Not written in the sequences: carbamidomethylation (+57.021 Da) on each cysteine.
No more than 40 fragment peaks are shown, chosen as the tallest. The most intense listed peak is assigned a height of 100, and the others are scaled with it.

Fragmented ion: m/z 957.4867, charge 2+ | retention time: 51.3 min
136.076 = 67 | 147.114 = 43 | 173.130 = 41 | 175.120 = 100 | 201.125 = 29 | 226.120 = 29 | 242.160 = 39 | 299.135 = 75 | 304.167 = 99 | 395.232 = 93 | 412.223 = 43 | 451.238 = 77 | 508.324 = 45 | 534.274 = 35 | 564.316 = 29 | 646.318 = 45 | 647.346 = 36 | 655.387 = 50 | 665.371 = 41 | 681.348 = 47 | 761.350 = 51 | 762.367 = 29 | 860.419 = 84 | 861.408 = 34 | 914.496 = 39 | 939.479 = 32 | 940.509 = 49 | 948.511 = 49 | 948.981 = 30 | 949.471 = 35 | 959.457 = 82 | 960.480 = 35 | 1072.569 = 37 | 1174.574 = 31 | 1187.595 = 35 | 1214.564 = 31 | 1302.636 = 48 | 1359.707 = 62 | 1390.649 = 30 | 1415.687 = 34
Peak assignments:
175.120	y1
304.167	y2
646.318	y5
761.350	y6
860.419	y7
948.981	precursor-17(2+)
1072.569	y9
1187.595	y10
1302.636	y11
1415.687	y12
Candidate: LQQELDDLVVDLDNQ(+0.98)R
Chance of being right: 80%
Not ruled out: LQQELDDLVVDLDN(+0.98)QR [15%]
Protein's organism: Homo sapiens
Neutral mass: 1912.959 Da

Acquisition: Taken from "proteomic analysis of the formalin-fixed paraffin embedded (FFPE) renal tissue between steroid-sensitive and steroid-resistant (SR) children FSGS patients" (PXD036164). The origin of the sample is Homo sapiens. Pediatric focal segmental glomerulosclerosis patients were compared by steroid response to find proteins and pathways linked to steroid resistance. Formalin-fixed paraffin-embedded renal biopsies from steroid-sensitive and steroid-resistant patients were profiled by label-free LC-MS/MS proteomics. Sample conditions: material: kidney biopsy, formalin-fixed paraffin-embedded; clinical group: focal segmental glomerulosclerosis (children). The proteins had been digested by trypsin. Spectra were acquired by HCD fragmentation; the instrument was Q Exactive HF.